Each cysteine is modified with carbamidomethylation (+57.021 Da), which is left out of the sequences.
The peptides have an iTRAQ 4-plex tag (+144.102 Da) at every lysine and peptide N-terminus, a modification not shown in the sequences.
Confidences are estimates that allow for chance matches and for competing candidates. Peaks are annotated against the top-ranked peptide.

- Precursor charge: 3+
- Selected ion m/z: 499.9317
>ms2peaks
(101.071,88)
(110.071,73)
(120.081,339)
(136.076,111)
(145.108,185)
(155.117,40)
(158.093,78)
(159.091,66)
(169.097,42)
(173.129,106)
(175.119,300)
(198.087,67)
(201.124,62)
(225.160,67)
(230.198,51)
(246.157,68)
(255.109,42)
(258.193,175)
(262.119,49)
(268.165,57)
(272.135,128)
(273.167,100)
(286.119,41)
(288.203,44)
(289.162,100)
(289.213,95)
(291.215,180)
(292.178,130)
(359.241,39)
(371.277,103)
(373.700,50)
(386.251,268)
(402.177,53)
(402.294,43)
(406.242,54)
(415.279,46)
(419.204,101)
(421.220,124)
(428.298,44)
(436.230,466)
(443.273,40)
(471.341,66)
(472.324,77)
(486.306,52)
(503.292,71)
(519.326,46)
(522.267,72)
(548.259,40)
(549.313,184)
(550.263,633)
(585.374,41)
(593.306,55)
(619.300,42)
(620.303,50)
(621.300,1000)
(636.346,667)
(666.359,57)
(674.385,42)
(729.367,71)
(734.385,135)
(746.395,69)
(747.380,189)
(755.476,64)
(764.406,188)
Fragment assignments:
y1 175.12
y2 289.16
y3 436.23
y4 549.31
y5 636.35
y6 764.41
b1 292.18
b2 421.22
b3 550.26
b4 621.30
b5 734.39
y1-NH3 158.09
y2-NH3 272.14
y3-NH3 419.20
y6-H2O 746.40
y6-NH3 747.38
y6-H2O^2 373.70
a3 522.27
a4 593.31
internal SI-CO 173.13
internal SI 201.12
internal FN 262.12
immonium Q 101.07
immonium F 120.08
intact tag 145.11
Top candidate: FEEALQSIFNR
Certainty: 99%
Other contenders: none close
Modifications: only the fixed ones
Formula: C65[13C]3H104N17[15N]O20
Monoisotopic mass: 1496.7745 Da
Mass error: -0.8 ppm
Explained intensity: 67%
Backbone bonds with an ion: 10 of 10
Organism: Mus musculus
Order not shown by the fragments: none

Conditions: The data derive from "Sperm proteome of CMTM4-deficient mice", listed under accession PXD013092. Material from Mus musculus was analysed. Sample details: material: sperm; itraq mix: Cmtm4 knockout and wild type. The protease used was trypsin. Measured on Q Exactive.